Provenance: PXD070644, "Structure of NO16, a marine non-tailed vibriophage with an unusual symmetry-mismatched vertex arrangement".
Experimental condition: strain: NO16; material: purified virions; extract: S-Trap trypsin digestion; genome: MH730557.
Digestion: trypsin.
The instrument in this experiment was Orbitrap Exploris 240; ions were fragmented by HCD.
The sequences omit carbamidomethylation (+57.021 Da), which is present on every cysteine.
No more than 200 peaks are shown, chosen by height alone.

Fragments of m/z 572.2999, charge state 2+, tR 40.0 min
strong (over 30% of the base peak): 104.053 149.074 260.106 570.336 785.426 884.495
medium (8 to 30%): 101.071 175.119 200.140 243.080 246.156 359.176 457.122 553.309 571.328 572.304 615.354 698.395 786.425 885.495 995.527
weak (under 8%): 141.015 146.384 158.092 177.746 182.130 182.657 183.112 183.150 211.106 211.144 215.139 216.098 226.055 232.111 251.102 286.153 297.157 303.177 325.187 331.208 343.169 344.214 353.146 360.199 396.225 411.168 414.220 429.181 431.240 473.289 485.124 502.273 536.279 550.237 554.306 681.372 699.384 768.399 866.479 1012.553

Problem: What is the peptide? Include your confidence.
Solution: MQVSQPLNAR
Reliability: 99%
Competing matches: none found

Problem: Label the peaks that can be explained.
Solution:
- imm. Q, 101.071
- imm. M, 104.053
- y1-NH3, 158.092
- y1, 175.119
- internal PL-CO, 183.150
- internal PL, 211.144
- internal SQ, 216.098
- a2, 232.111
- b2-NH3, 243.080
- y2, 246.156
- b2, 260.106
- internal PLN, 325.187
- y3-NH3, 343.169
- b3, 359.176
- y3, 360.199
- internal PLNA, 396.225
- b4-NH3, 429.181
- y5-NH3, 553.309
- y5, 570.336
- prec^2, 572.304
- y6-NH3, 681.372
- y6, 698.395
- y7-NH3, 768.399
- y7, 785.426
- y7+i, 786.425
- y8-H2O, 866.479
- y8, 884.495
- y8+i, 885.495
- y9-NH3, 995.527
- y9, 1012.553

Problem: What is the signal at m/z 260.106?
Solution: m/z 260.106: b2, the first 2 residues (MQ), charge 1+.

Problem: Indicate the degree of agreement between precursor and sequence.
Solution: The m/z calculates to 572.3006, so the error is -1.2 ppm.